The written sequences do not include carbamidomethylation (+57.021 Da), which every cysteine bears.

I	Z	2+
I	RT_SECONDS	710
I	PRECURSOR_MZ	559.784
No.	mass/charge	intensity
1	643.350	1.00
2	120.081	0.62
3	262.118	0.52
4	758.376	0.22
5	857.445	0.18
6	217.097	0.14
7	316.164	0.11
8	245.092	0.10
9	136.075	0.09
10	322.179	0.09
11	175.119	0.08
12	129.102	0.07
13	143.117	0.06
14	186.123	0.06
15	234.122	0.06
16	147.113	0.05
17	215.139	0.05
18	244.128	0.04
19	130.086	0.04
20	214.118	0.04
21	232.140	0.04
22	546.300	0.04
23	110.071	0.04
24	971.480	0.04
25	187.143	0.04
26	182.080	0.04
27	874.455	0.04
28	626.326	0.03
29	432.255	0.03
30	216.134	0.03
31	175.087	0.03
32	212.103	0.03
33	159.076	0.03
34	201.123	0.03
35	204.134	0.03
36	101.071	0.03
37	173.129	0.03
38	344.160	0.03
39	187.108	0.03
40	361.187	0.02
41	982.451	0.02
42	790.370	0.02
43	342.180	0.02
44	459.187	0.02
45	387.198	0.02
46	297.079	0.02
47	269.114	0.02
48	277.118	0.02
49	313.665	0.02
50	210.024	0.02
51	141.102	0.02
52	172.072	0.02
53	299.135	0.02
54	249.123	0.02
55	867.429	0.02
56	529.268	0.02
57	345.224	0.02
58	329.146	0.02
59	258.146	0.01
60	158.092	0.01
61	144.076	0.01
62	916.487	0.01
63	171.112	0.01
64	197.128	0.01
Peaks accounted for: y6 643.350; F immonium 120.081; b2 262.118; y7 758.376; y8 857.445; b2-NH3 245.092; y6++ 322.179; y1 175.119; internal IG-CO 143.117; internal NV-CO 186.123; a2 234.122; internal NV 214.118; y2 232.140; y5 546.300; y9 971.480; y6-NH3 626.326; y4 432.255; internal PN 212.103; internal SI 201.123; internal SI-CO 173.129; b3-NH3 344.160; b3 361.187; b4-NH3 459.187; y6-NH3++ 313.665; internal PNS 299.135; y5-NH3 529.268; y3 345.224; internal NVD 329.146; internal SIG 258.146; y1-NH3 158.092; internal IG 171.112
Suggested sequence: FNVDPNSIGR
Confidence in the match: 0.99
PTMs: none
Share of listed intensity explained: 74%
Bonds covered: 9 of 9
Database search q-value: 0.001
From protein: Hydroxymethylglutaryl-CoA synthase A (hgsA, P54872)
Organism: Dictyostelium discoideum
Neutral mass: 1117.553 Da
Residues the ladder does not order: none

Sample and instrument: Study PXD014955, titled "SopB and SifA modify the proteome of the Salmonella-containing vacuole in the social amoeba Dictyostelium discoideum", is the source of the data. Species listed for the study: Dictyostelium discoideum and Salmonella enterica subsp. enterica serovar Typhimurium str. 14028S. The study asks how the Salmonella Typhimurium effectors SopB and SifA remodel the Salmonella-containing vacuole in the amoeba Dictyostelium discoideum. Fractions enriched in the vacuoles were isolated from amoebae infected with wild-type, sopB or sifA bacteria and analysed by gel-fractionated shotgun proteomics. The sample: fraction: gel slice 6. Digest: trypsin. Spectra from Q Exactive, fragmentation method HCD.